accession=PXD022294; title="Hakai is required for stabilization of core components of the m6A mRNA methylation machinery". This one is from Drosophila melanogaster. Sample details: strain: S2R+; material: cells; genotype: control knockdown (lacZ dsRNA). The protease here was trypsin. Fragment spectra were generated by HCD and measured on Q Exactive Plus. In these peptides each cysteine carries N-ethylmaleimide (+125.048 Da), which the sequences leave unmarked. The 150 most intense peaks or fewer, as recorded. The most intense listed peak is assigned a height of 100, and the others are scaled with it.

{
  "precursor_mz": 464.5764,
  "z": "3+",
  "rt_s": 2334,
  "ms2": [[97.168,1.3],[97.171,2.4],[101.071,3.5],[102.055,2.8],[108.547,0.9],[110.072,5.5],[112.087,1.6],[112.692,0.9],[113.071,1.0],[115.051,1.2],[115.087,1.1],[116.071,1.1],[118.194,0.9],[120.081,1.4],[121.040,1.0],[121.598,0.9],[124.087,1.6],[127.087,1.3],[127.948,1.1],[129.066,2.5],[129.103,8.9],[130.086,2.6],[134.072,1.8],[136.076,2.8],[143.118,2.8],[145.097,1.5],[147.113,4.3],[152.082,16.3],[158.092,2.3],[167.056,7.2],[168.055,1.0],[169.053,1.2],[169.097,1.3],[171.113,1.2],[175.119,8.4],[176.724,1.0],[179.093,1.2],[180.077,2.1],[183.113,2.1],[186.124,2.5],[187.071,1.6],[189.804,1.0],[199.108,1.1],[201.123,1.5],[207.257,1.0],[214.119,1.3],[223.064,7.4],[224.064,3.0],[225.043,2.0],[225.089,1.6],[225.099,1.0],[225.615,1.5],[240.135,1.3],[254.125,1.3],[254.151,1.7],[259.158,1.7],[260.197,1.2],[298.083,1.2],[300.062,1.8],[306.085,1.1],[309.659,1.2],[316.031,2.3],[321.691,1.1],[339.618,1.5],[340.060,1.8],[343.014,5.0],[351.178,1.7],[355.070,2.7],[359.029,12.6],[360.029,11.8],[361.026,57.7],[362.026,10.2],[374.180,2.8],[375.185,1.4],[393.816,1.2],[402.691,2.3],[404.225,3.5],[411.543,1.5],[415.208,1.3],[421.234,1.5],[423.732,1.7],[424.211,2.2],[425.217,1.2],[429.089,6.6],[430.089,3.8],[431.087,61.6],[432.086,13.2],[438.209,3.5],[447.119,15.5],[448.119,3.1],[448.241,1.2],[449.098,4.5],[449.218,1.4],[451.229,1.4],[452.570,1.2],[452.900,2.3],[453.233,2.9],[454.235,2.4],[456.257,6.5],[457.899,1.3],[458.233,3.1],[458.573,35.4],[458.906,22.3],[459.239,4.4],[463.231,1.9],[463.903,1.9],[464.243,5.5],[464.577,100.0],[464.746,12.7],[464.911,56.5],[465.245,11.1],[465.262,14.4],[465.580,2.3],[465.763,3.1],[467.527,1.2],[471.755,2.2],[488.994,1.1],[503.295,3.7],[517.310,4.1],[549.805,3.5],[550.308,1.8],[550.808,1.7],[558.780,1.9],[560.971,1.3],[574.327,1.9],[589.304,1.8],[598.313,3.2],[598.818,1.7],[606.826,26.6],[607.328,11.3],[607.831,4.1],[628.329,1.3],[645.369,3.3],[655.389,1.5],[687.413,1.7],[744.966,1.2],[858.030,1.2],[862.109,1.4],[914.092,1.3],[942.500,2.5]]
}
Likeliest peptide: [Acetyl]-HNRPAEGALQTR
Match confidence: more likely than not
Measured neutral mass: 1390.707 Da
Fragment matches:
mz,ion
175.119,y1
404.225,y3
517.310,y4
259.158,y4++
645.369,y6
942.500,y9
471.755,y9++
549.805,y10++
606.826,y11++
180.077,b1
225.615,b3++
309.659,b5++
374.180,b6++
402.691,b7++
438.209,b8++
558.780,b10++
158.092,y1-NH3
598.313,y11-NH3++
152.082,a1
458.573,parent-H2O+++
464.577,parent+++
101.071,immonium Q
102.055,immonium E
110.072,immonium H
112.087,immonium R-NH3
458.906,parent-H2O+++ isotope
459.239,parent-H2O+++ 2nd isotope
464.911,parent+++ isotope
465.245,parent+++ 2nd isotope
465.580,parent+++ 3rd isotope
550.308,y10++ isotope
550.808,y10++ 2nd isotope
598.818,y11-NH3++ isotope
607.328,y11++ isotope
607.831,y11++ 2nd isotope